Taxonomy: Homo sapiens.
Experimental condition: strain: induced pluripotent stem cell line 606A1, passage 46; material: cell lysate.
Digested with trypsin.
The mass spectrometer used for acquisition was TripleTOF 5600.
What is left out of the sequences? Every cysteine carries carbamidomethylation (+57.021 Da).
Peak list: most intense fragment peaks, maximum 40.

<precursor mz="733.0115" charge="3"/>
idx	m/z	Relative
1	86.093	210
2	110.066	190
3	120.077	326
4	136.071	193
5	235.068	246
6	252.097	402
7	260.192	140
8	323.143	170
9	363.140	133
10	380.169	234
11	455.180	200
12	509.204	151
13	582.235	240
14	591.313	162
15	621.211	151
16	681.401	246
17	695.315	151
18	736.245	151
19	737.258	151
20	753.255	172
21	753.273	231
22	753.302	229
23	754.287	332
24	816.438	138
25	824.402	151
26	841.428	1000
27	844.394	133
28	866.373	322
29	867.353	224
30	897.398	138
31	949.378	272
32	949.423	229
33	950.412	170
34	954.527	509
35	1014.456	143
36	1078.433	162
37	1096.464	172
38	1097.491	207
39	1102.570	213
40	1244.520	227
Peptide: NHQEEDLTEFLCANHVLK (0.99)
Elemental formula: C94H145N27O32S
Calculated monoisotopic mass: 2196.0270 Da
Bond coverage: 9 of 17
Protein's organism: Homo sapiens
Measured neutral mass: 2196.013 Da
Order taken from the database: N1-Q3, E5-D6, T8-E9, A13-V16, L17-K18
Peak identities: y7 841.428 | y8 954.527 | b7 866.373 | b8-H2O 949.378 | y6 681.401 | b3 380.169 | b6 753.273 | imm. L/I 86.093 | b9 1096.464 | int ANH 323.143 | b9-H2O 1078.433 | b4 509.204 | b5-NH3 621.211 | b6-NH3 736.245 | y7-NH3 824.402 | y2 260.192 | b3-NH3 363.140